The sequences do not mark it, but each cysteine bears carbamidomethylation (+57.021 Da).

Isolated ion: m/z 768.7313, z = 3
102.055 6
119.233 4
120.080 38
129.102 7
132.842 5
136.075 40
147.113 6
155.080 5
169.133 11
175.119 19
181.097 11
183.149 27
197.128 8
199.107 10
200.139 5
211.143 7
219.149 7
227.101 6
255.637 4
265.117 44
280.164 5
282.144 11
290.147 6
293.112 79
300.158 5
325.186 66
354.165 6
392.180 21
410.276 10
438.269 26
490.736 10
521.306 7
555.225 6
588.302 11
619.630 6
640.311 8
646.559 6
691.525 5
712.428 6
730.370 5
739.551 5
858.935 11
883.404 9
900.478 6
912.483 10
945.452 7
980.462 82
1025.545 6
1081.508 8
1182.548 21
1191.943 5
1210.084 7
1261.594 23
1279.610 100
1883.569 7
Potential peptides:
* YEVPVPLNIPTTPISTYEDR 99%
Precursor mass error: +1.5 ppm
Cleavages seen: 11 of 19
Precursor neutral mass: 2303.172 Da
Order taken from the database: Y1-E2, P4-V5, P6-N8, I14-E18
Interpreted peaks: y1 175.119, y2 290.147, y7 883.404, y8 980.462, y8++ 490.736, y9 1081.508, y10 1182.548, y11 1279.610, y11++ 640.311, y15++ 858.935, b2 293.112, b3 392.180, b5 588.302, b8 912.483, y11-H2O 1261.594, a2 265.117, internal-VP-CO 169.133, internal-PT-H2O 181.097, internal-PL-CO 183.149, internal-VP 197.128, internal-PT 199.107, internal-PL 211.143, internal-PLN 325.186, internal-PLNI 438.269, internal-PVPLN 521.306, Imm-E 102.055, Imm-Y 136.075

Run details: Material from Homo sapiens was analysed. Proteolysis was carried out with trypsin. Ion dissociation was performed by HCD.